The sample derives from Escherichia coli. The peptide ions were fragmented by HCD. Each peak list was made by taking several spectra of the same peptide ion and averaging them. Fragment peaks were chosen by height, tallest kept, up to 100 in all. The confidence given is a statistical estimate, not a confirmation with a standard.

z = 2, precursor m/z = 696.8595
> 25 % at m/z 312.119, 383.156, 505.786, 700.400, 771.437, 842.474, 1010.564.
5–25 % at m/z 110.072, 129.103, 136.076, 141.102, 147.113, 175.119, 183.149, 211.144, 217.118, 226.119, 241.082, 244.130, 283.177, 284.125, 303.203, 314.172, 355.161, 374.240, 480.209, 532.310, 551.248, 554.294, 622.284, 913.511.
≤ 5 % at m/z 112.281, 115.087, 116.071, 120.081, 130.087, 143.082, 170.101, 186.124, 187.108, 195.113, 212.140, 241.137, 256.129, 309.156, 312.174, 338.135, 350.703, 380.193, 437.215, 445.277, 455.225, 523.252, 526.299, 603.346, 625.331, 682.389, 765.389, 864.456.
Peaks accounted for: 147.113 is y1; 303.203 is y3; 374.240 is y4; 445.277 is y5; 532.310 is y6; 603.346 is y7; 700.400 is y8; 350.703 is y8^2; 771.437 is y9; 842.474 is y10; 913.511 is y11; 1010.564 is y12; 505.786 is y12^2; 241.082 is b2; 312.119 is b3; 383.156 is b4; 480.209 is b5; 551.248 is b6; 622.284 is b7; 129.103 is y1-18; 130.087 is y1-17; 682.389 is y8-18; 284.125 is a3; 355.161 is a4; 523.252 is a6; 115.087 is int(AA-28); 143.082 is int(AA); 256.129 is int(PAS); 455.225 is int(PASAAG)
Candidate: Q(pyro)EAAPAAAPASAAGVK [0.99]
Modifications: cyclisation to pyroglutamate on Q1
Molecular formula: C60H97N17O21
Theoretical neutral mass: 1391.7045 Da
Intensity explained: 77%